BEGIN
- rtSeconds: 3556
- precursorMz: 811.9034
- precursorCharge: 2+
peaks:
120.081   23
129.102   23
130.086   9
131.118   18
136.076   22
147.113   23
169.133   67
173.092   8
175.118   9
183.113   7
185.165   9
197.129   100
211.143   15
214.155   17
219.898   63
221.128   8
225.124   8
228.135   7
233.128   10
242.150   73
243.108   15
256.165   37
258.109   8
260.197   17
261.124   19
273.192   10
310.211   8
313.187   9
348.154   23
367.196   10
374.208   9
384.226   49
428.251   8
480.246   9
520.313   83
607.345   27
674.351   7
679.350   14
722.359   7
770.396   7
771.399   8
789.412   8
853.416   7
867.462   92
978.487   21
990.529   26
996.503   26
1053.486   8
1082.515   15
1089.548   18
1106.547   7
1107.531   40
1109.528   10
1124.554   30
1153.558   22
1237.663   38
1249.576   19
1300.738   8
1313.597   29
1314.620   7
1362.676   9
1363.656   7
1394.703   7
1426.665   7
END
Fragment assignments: 129.102 (y1-H2O); 130.086 (y1-NH3); 147.113 (y1); 169.133 (a2); 197.129 (b2); 310.211 (b3); 480.246 (y4); 770.396 (b7); 789.412 (y7-CH4SO); 853.416 (y7); 996.503 (b9-H2O); 1082.515 (y9); 1153.558 (y10); 1313.597 (y11); 1362.676 (y12-CH4SO); 1426.665 (y12)
Sequences that fit:
1) PVIC[+57.0215]ATQMLESM[+15.9949]VK	favoured, 80%
2) PVIC[+57.0215]ATQM[+15.9949]LESMVK	outside chance, 15%
Source protein: Pyruvate kinase (Pyk, O62619) | Protein's organism: Drosophila melanogaster | Measured neutral mass: 1621.792 Da

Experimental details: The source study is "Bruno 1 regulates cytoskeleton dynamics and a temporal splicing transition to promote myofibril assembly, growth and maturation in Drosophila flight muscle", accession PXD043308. Species of origin: Drosophila melanogaster. The sample: material: flight muscle. Enzyme used for proteolysis: trypsin. Data were collected with HCD fragmentation on Q Exactive HF.